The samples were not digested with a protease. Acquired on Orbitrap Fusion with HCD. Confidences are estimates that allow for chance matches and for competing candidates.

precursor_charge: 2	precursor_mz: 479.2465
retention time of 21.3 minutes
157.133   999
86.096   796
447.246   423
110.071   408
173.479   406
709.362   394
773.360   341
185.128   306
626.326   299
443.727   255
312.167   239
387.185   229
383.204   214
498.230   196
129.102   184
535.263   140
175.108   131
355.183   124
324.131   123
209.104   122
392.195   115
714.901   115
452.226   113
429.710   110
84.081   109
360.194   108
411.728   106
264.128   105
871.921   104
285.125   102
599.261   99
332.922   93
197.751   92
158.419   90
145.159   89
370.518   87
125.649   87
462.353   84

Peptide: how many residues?
9 residues in total.

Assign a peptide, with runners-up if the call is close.
ALM[+15.9949]KDAHGV (very strong)

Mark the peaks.
  175.108 y2
  312.167 y3
  383.204 y4
  498.230 y5
  626.326 y6
  773.360 y7
  387.185 y7++
  443.727 y8++
  185.128 b2
  392.195 b7++
  709.362 y7-CH4SO
  355.183 y7-CH4SO++
  411.728 y8-CH4SO++
  157.133 a2
  447.246 precursor-CH4SO++
  209.104 int(AH)
  324.131 int(DAH)
  452.226 int(KDAH)
  84.081 imm K-NH3
  86.096 imm L/I
  110.071 imm H

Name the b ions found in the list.
b2 and b7.

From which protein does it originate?
Intraflagellar transport protein 22 homolog (IFT22, Q9H7X7), residues 76 to 84.